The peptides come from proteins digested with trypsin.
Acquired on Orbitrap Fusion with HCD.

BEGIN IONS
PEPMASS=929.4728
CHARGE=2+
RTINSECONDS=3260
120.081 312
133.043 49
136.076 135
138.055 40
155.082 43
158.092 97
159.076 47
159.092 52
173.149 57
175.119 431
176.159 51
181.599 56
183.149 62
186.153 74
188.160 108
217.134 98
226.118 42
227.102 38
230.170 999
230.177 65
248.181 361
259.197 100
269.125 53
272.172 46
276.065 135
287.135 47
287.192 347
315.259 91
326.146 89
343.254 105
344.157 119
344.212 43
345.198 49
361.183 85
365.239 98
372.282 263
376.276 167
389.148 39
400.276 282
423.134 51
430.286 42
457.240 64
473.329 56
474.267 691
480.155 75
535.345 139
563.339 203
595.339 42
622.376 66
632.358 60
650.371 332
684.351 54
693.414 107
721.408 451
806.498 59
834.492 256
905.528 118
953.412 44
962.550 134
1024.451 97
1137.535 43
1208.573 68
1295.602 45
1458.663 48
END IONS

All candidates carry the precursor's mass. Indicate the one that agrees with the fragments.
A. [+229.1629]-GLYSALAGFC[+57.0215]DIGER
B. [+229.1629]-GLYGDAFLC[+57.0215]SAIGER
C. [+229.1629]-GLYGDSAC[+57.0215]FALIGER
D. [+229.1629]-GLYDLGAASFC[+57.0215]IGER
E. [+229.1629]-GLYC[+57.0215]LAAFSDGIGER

A, which is [+229.1629]-GLYSALAGFC[+57.0215]DIGER. Matched b and y ions stand at 17 for A, 8 for B, 8 for C, 8 for D and 8 for E.

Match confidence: 99%
Ions assigned: [(230.170, "cleaved tag"), (474.267, "y4+"), (721.408, "b5+"), (175.119, "y1+"), (287.192, "b1+"), (650.371, "b4+"), (120.081, "F immonium"), (400.276, "b2+"), (372.282, "a2+"), (834.492, "b6+"), (563.339, "b3+"), (535.345, "a3+"), (136.076, "Y immonium"), (276.065, "internal-C[+57.0215]D"), (962.550, "b8+"), (344.157, "y3-NH3+"), (905.528, "b7+"), (693.414, "a5+"), (259.197, "a1+"), (158.092, "y1-NH3+"), (1024.451, "y9+"), (361.183, "y3+"), (480.155, "internal-GFC[+57.0215]D"), (1208.573, "y11+"), (622.376, "a4+"), (457.240, "y4-NH3+"), (632.358, "b4-H2O+"), (806.498, "a6+"), (423.134, "internal-FC[+57.0215]D"), (133.043, "C(cam) immonium"), (1458.663, "y13+"), (287.135, "y2-NH3+"), (159.076, "internal-SA"), (1295.602, "y12+"), (953.412, "y8+"), (1137.535, "y10+"), (389.148, "internal-C[+57.0215]DI")]